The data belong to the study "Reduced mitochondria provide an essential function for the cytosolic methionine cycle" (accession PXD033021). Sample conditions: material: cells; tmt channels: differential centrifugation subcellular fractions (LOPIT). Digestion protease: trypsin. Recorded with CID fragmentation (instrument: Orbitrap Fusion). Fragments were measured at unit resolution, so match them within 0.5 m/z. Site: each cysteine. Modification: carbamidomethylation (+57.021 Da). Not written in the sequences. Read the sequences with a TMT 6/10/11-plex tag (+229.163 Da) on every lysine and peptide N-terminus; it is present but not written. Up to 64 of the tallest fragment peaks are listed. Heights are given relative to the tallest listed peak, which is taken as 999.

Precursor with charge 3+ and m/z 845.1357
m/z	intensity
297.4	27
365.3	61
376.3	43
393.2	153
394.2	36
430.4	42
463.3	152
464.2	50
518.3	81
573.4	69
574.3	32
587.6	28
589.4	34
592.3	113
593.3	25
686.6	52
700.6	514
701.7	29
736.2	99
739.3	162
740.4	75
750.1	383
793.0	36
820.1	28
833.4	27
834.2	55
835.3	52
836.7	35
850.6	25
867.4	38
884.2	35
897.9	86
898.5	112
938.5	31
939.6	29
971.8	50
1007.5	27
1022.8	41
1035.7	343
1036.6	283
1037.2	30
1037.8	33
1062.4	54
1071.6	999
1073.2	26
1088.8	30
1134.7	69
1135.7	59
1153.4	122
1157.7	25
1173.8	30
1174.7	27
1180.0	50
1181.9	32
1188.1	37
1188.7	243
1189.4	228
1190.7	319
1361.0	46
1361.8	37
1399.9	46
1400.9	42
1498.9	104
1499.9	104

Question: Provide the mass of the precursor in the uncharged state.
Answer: 2532.385 Da = 3 × (m/z − 1.00728).

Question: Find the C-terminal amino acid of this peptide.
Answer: Lysine, K.

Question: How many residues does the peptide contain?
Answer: It has 18 residues.

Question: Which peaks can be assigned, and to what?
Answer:
- y1, 376.3
- y2, 463.3
- y3, 592.3
- y4, 739.3
- y5, 867.4
- y6, 938.5
- y7, 1035.7
- y7^2+, 518.3
- y8, 1134.7
- y16^2+, 1022.8
- y17^2+, 1071.6
- b1, 393.2
- b3, 589.4
- b8, 1173.8
- b10, 1399.9
- b10^2+, 700.6
- b11, 1498.9
- b11^2+, 750.1
- b13^2+, 834.2
- b14^2+, 897.9
- b15^2+, 971.8
- a1, 365.3
- b1 isotope, 394.2
- y2 isotope, 464.2
- y3 isotope, 593.3
- y4 isotope, 740.4
- y7 isotope, 1036.6
- y8 isotope, 1135.7
- b8 isotope, 1174.7
- b10 isotope, 1400.9
- b11 isotope, 1499.9

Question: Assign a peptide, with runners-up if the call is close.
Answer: YPVLRPSMPEVPAQFESK
Confidence: almost certain, 99%
Alternatives: none found

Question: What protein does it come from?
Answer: Uncharacterized protein (PAPYR_8745, A0ABQ8UCP0), residues 112 to 129.

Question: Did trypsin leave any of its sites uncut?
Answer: No.

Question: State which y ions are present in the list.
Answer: y1, y2, y3, y4, y5, y6, y7, y8, y16 and y17.